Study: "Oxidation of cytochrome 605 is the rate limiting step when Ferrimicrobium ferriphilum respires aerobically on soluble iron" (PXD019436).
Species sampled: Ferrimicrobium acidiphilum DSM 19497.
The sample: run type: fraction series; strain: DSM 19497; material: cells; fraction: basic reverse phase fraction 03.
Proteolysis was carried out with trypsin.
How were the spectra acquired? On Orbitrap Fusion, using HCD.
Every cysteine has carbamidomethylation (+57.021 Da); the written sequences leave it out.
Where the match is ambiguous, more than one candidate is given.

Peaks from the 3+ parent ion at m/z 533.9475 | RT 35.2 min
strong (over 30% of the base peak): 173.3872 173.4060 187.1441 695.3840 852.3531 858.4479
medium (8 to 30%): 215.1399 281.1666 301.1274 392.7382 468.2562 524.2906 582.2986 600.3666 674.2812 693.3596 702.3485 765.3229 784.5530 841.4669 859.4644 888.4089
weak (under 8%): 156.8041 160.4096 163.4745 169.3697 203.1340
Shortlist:
  TIGGWNLYINPHSK (90%)
PTMs: none | Molecular formula: C74H110N20O20 | Monoisotopic mass: 1598.8205 Da | Mass error: +0.1 ppm | Share of listed intensity explained: 43% | Bonds covered: 5 of 13 | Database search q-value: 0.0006 | Protein match: Putative ABC transporter-binding protein (FEAC_27220, A0A0D8FQH5) | Residues: 326-339 | Observed mass: 1598.821 Da | Termini: one end was not made by the enzyme
Labelled peaks: 187.1441 is a2 | 215.1399 is b2 | 301.1274 is internal WN | 468.2562 is y4 | 582.2986 is y5 | 693.3596 is y12(2+) | 695.3840 is y6 | 858.4479 is y7